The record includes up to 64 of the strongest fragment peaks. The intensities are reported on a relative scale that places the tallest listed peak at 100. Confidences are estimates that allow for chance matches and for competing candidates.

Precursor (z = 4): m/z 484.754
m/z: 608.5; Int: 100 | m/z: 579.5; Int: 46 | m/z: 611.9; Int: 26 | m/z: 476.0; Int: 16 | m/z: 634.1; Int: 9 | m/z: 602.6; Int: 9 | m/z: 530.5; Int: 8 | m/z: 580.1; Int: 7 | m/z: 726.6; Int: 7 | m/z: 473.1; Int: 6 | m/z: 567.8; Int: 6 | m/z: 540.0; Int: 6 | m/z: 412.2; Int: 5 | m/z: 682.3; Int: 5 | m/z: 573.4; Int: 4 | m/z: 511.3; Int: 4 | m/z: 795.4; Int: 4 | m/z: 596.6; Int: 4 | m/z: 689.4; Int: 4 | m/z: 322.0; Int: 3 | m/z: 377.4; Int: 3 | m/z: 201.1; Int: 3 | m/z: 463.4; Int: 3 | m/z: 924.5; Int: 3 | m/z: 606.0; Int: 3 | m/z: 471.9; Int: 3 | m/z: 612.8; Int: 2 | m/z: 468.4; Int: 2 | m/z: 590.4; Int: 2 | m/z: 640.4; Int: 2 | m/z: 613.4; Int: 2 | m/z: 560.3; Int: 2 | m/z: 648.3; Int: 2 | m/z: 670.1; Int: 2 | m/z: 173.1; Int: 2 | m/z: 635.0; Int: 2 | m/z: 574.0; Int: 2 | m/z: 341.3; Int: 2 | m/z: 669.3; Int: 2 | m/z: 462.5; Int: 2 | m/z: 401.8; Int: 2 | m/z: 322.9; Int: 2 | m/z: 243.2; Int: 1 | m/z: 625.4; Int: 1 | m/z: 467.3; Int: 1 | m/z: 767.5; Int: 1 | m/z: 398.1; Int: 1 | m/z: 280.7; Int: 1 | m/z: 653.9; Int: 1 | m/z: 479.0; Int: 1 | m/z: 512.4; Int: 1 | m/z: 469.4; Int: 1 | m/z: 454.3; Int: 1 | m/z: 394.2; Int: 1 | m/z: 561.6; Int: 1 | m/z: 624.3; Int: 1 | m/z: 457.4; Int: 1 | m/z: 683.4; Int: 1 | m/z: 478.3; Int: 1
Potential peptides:
#1 LSFHGQSTIYLEGNNKK - 0.99
Share of listed intensity explained: 57% | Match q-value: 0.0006 | Protein match: UPF0173 metal-dependent hydrolase NWMN_1601 (NWMN_1601, A6QHP1) | Position in protein: 3-19 | Species: Staphylococcus aureus | Measured neutral mass: 1934.987 Da | Order taken from the database: G5-Q6, I9-Y10, L11-E12, G13-K17
Peak assignments: [(201.1, "b2"), (530.5, "y14³⁺"), (540.0, "y9²⁺"), (560.3, "y5"), (567.8, "b10²⁺"), (579.5, "y15³⁺"), (590.4, "y10²⁺"), (602.6, "y16-H2O³⁺"), (608.5, "y16³⁺"), (634.1, "y11²⁺"), (726.6, "y13²⁺")]

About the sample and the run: The sample is from Staphylococcus aureus subsp. aureus str. Newman. Sample conditions: strain: Newman; material: cells; medium: chemically defined medium without methionine; treatment: methionine addition after methionine deprivation; dose: 10 mM methionine; time: 240 min after methionine addition; method: Orbitrap Elite, label-free. Proteolytic enzyme: trypsin. Which fragmentation method? CID. MS2 resolution: low (0.5 m/z tolerance).